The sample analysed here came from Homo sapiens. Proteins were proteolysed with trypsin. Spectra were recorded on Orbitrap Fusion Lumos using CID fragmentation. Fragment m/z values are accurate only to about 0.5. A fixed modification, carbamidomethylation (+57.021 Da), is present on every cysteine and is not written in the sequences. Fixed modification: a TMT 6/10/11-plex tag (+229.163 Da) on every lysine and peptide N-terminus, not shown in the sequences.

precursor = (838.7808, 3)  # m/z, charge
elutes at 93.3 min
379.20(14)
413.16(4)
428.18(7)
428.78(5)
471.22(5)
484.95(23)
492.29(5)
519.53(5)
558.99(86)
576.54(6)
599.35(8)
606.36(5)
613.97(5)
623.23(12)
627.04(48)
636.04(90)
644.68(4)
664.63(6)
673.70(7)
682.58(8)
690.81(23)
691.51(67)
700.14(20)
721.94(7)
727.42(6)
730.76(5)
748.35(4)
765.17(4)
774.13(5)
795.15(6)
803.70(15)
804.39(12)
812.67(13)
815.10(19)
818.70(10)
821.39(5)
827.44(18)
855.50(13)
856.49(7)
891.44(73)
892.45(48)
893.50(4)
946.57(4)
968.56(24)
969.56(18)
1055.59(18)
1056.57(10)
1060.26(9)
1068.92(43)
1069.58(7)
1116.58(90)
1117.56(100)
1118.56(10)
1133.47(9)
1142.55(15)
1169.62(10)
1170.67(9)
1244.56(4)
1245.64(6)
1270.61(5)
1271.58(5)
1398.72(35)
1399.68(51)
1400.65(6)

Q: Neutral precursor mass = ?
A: The neutral mass is 2513.321 Da, from (m/z − 1.00728) × 3.

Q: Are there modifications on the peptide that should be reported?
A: The answer is no.

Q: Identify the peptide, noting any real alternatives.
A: {"QLQQQLSNTQPQPSTNIFGR": "99%"}

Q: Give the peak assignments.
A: 636.04 [b9++], 1116.58 [y10], 558.99 [y10++], 891.44 [y8], 892.45 [y8 13C], 1068.92 [b17++], 1398.72 [b10], 968.56 [b6], 690.81 [b10-H2O++], 484.95 [b6++], 700.14 [b10++], 969.56 [b6 13C], 827.44 [a5], 1055.59 [b7], 1142.55 [b18++], 803.70 [b12-H2O++], 379.20 [y3], 812.67 [b12++], 855.50 [b5], 623.23 [y11++], 1169.62 [b8], 1056.57 [b7 13C], 599.35 [b3], 856.49 [b5 13C], 727.42 [b4], 613.97 [y11-H2O++], 1270.61 [b9], 471.22 [b2], 821.39 [y15-H2O++], 774.13 [y14++], 492.29 [y4], 1271.58 [b9 13C], 606.36 [y5], 1244.56 [y11], 748.35 [b11++]

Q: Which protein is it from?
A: Mediator of RNA polymerase II transcription subunit 12 (MED12, Q93074), residues 2157 to 2176.

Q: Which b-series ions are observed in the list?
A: b2, b3, b4, b5, b6, b7, b8, b9, b10, b11, b12, b17 and b18.

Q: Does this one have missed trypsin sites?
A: No missed cleavages.